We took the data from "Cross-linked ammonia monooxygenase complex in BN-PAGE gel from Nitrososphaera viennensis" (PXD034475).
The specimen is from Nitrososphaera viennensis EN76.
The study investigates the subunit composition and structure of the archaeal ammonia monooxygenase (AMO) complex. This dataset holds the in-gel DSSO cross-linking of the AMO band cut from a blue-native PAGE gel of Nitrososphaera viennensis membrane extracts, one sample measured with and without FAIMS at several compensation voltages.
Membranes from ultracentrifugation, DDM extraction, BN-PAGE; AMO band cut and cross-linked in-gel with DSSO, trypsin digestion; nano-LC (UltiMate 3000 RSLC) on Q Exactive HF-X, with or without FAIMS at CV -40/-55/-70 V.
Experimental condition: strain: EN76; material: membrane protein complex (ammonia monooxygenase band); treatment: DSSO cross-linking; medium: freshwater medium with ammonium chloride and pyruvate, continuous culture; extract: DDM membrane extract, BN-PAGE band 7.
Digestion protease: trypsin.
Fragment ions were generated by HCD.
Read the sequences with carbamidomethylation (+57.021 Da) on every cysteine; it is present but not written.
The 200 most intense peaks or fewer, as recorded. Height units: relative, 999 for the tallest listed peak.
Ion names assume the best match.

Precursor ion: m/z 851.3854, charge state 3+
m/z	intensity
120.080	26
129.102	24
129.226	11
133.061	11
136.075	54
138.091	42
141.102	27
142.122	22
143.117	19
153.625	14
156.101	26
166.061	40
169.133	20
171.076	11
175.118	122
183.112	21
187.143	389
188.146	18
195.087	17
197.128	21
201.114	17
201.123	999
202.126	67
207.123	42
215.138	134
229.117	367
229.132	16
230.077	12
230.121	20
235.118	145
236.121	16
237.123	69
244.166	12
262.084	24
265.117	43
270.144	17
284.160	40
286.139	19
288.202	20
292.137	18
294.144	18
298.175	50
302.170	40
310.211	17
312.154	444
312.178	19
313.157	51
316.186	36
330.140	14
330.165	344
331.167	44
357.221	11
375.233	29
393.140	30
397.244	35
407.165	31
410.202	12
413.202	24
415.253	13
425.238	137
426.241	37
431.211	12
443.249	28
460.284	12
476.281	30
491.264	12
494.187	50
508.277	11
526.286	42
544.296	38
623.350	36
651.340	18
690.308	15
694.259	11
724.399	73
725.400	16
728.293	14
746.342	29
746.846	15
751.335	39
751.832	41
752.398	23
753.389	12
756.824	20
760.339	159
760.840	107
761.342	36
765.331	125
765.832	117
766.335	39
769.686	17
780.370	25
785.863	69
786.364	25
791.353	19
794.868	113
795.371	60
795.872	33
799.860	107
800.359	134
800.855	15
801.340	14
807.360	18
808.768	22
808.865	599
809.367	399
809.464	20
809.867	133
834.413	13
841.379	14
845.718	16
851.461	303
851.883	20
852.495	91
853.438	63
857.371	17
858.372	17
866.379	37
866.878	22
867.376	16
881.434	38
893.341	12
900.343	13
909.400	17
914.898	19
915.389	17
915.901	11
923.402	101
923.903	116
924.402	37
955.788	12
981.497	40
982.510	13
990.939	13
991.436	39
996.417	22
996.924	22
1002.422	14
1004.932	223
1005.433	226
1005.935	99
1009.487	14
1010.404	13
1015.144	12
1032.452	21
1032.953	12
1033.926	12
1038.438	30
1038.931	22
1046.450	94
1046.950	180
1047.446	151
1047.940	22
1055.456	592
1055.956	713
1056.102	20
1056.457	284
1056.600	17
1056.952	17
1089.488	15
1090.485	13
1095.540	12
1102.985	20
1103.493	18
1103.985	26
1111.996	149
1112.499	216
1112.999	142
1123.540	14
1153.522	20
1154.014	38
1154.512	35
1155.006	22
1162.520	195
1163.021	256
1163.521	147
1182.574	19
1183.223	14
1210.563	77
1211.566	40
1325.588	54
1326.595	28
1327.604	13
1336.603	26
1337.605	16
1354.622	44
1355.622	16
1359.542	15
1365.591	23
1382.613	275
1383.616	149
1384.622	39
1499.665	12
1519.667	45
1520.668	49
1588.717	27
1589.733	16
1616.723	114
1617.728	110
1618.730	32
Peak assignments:
mz,ion
175.118,y1 +R
288.202,y2 +I
375.233,y3 +S
476.281,y4 +T
623.350,y5 +F
312.178,y5²⁺
724.399,y6 +T
853.438,y7 +E
981.497,y9 +GA
1095.540,y10 +N
1210.563,y11 +S[Formyl]
1325.588,y12 +D
1382.613,y13 +G
1519.667,y14 +H
760.339,y14²⁺
1616.723,y15 +P
808.865,y15²⁺
866.379,y16²⁺ +D
923.402,y17²⁺ +N
1004.932,y18²⁺ +Y
1055.456,y19²⁺ +T
1111.996,y20²⁺ +I
1162.520,y21²⁺ +T
229.117,b2 +DI
330.165,b3 +T
443.249,b4 +I
544.296,b5 +T
357.221,y3-H2O
1365.591,y13-NH3
751.335,y14-H2O²⁺
751.832,y14-NH3²⁺
799.860,y15-H2O²⁺
800.359,y15-NH3²⁺
857.371,y16-H2O²⁺
996.417,y18-NH3²⁺
1046.450,y19-H2O²⁺
1046.950,y19-NH3²⁺
1102.985,y20-H2O²⁺
1154.014,y21-NH3²⁺
312.154,b3-H2O
425.238,b4-H2O
526.286,b5-H2O
201.123,a2
302.170,a3
415.253,a4
845.718,precursor-NH3³⁺
187.143,internal IT-CO
195.087,internal HG
197.128,internal IT-H2O
207.123,internal PH-CO
215.138,internal IT
230.077,internal ND
235.118,internal PH
237.123,internal TY-CO
265.117,internal TY
292.137,internal PHG
298.175,internal TIT-H2O
316.186,internal TIT
393.140,internal YND
407.165,internal DPHG
494.187,internal TYND
120.080,imm F
136.075,imm Y
188.146,internal IT-CO 13C
202.126,a2 13C
230.121,b2 13C
236.121,internal PH 13C
313.157,b3-H2O 13C
331.167,b3 13C
426.241,b4-H2O 13C
725.400,y6 13C
760.840,y14²⁺ 13C
761.342,y14²⁺ 13C2
800.855,y15-NH3²⁺ 13C
809.367,y15²⁺ 13C
809.867,y15²⁺ 13C2
866.878,y16²⁺ 13C
867.376,y16²⁺ 13C2
923.903,y17²⁺ 13C
924.402,y17²⁺ 13C2
996.924,y18-NH3²⁺ 13C
1005.433,y18²⁺ 13C
1005.935,y18²⁺ 13C2
1047.446,y19-NH3²⁺ 13C
1047.940,y19-NH3²⁺ 13C2
1055.956,y19²⁺ 13C
1056.457,y19²⁺ 13C2
1056.952,y19²⁺ 13C3
1103.493,y20-H2O²⁺ 13C
1103.985,y20-H2O²⁺ 13C2
1112.499,y20²⁺ 13C
1112.999,y20²⁺ 13C2
1154.512,y21-NH3²⁺ 13C
1155.006,y21-NH3²⁺ 13C2
1163.021,y21²⁺ 13C
1163.521,y21²⁺ 13C2
1211.566,y11 13C
1326.595,y12 13C
1327.604,y12 13C2
1383.616,y13 13C
1384.622,y13 13C2
1520.668,y14 13C
1617.728,y15 13C
1618.730,y15 13C2
Proposed sequence: DITITYNDPHGDS[Formyl]NGAETFTSIR
Confidence: 85%
Other possibilities: none
Modified residues: formylation on S13 | Explained intensity: 82% | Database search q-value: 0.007 | From protein: Uncharacterized protein (NVIE_016740, A0A060HS03) | Protein's organism: Nitrososphaera viennensis | Measured neutral mass: 2551.134 Da | Order not fixed by the main ion series: D1-I2, G15-A16